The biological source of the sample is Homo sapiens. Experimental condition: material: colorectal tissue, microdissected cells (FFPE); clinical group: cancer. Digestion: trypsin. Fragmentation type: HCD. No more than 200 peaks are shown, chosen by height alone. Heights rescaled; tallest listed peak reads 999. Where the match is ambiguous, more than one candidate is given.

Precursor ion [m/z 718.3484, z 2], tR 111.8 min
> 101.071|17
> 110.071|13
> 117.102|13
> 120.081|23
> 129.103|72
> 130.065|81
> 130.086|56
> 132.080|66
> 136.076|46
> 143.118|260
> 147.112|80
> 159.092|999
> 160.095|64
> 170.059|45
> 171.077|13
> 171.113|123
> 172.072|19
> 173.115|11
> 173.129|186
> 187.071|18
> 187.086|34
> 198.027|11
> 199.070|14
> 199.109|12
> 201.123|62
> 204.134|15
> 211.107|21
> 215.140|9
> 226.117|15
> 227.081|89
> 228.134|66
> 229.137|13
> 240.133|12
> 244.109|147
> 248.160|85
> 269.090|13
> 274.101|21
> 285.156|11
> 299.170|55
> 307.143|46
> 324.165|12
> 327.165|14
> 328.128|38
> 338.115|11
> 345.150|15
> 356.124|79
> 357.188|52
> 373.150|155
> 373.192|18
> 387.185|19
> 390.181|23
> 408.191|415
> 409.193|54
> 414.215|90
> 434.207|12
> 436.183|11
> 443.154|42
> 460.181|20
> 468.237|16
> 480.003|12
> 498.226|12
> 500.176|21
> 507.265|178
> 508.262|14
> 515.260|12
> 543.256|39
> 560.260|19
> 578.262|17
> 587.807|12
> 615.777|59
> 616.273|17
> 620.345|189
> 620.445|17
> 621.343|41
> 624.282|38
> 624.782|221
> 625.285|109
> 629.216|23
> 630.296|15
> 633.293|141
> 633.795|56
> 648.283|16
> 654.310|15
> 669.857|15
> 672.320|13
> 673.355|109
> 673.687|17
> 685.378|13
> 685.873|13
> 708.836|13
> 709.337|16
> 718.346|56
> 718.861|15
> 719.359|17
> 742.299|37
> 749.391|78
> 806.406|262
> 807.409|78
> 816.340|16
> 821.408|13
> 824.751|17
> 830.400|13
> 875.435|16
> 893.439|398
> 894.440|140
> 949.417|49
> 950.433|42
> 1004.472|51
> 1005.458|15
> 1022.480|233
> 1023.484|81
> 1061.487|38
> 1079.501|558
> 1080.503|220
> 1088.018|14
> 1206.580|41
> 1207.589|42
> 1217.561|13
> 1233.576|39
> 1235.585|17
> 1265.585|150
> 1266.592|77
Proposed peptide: AVWGESGELVC[Carbamidomethyl]TK
Posterior probability: 99%
Modifications: carbamidomethylation on C11; Calculated monoisotopic mass: 1434.6813 Da; Observed mass: 1434.682 Da
Labelled peaks: y1-H2O = 129.103, y1-NH3 = 130.086, a2 = 143.118, y1 = 147.112, W immonium = 159.092, W immonium isotope = 160.095, b2 = 171.113, int(GE) = 187.071, int(WG) = 244.109, y2 = 248.160, int(GES) = 274.101, b3 = 357.188, int(WGE) = 373.150, int(LVC[Carbamidomethyl]) = 373.192, int(SGEL) = 387.185, y3-H2O = 390.181, y3 = 408.191, y3 isotope = 409.193, b4 = 414.215, int(WGES) = 460.181, y4 = 507.265, a5 = 515.260, b5 = 543.256, y5 = 620.345, y5 isotope = 621.343, y11-H2O++ = 624.282, y11-NH3++ = 624.782, y11-NH3++ isotope = 625.285, b6 = 630.296, y11++ = 633.293, y11++ isotope = 633.795, parent-H2O++ = 709.337, parent++ = 718.346, y6 = 749.391, y7 = 806.406, y7 isotope = 807.409, y8-H2O = 875.435, y8 = 893.439, y8 isotope = 894.440, y9-H2O = 1004.472, y9-NH3 = 1005.458, y9 = 1022.480, y9 isotope = 1023.484, y10-H2O = 1061.487, y10 = 1079.501, y10 isotope = 1080.503, y11 = 1265.585, y11 isotope = 1266.592